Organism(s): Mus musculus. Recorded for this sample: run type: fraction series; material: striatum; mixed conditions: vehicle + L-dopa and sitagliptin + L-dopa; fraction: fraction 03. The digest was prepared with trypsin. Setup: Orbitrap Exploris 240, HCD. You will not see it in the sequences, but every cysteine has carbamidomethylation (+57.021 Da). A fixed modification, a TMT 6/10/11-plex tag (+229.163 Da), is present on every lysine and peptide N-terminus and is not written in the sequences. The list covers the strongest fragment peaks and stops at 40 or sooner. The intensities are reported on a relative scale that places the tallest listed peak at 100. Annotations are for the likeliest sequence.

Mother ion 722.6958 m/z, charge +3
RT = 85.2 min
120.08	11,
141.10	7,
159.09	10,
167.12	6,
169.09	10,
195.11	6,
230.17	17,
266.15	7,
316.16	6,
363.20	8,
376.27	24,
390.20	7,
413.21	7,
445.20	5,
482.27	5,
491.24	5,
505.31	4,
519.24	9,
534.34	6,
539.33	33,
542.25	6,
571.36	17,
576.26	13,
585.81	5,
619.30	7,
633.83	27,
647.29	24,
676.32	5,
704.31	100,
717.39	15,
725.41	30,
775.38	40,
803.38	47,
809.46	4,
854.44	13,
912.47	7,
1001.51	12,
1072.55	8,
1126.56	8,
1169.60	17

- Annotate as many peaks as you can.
  704.31  b5
803.38  b6
775.38  a6
539.33  y2
725.41  y3
633.83  y8^2
647.29  b4
376.27  y1
1169.60  y7
230.17  intact tag
854.44  y4
576.26  b3
1001.51  y5
120.08  imm(F)
169.09  int(PA)
159.09  imm(W)
519.24  b2
1072.55  y6
363.20  int(PPPA)
390.20  b1
413.21  int(PPAF)
141.10  int(PA-CO)
266.15  int(PPA)
619.30  a4
167.12  int(PP-CO)
542.25  int(PPAFE)
316.16  int(PAF)
195.11  int(PP)
676.32  a5
491.24  a2
445.20  int(PAFE)

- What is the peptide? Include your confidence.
  CEGAGVPPPAFEWYK
Assignment confidence: 0.99
Also possible: none in contention

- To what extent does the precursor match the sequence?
  Since the calculated m/z is 722.7080, the error works out to -16.9 ppm.